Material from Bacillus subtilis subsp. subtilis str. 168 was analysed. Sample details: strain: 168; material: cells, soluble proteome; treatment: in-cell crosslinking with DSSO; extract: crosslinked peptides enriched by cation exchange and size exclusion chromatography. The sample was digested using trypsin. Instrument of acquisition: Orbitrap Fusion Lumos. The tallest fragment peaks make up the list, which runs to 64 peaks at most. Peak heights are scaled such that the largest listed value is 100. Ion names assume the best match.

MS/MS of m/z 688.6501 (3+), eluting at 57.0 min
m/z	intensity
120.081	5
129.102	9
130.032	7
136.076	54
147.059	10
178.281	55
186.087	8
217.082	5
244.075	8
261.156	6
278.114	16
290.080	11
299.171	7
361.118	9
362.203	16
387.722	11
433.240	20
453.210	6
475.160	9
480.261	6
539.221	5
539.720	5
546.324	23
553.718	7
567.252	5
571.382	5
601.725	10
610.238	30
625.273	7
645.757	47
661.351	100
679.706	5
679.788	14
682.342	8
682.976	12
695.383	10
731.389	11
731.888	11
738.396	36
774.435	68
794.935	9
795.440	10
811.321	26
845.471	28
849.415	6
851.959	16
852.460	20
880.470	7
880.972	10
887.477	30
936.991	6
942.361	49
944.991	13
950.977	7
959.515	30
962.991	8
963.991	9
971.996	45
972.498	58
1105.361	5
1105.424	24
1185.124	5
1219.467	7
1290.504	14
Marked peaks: 261.156 y2 +NK, 362.203 y3 +T, 433.240 y4 +A, 546.324 y5 +L, 661.351 y6 +D, 774.435 y7 +I, 387.722 y7++, 845.471 y8 +A, 959.515 y9 +N, 480.261 y9++, 217.082 b2 +SE, 453.210 b4 +VH, 567.252 b5 +N, 811.321 b7 +ED, 942.361 b8 +M, 1105.424 b9 +Y, 1219.467 b10 +N, 610.238 b10++, 1290.504 b11 +A, 645.757 b11++, 129.102 y1-H2O, 601.725 b10-NH3++, 682.976 p-NH3+++, 186.087 internal NA, 278.114 internal YN, 299.171 internal NAI, 136.076 Y immonium
Putative IDs: {"SEVHNEDMYNAIDLATNK": 0.99}
Bond coverage: 13 of 17; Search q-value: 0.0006; Observed mass: 2062.928 Da; Residues whose order the peaks leave open: S1-E2, V3-H4, E6-D7, N17-K18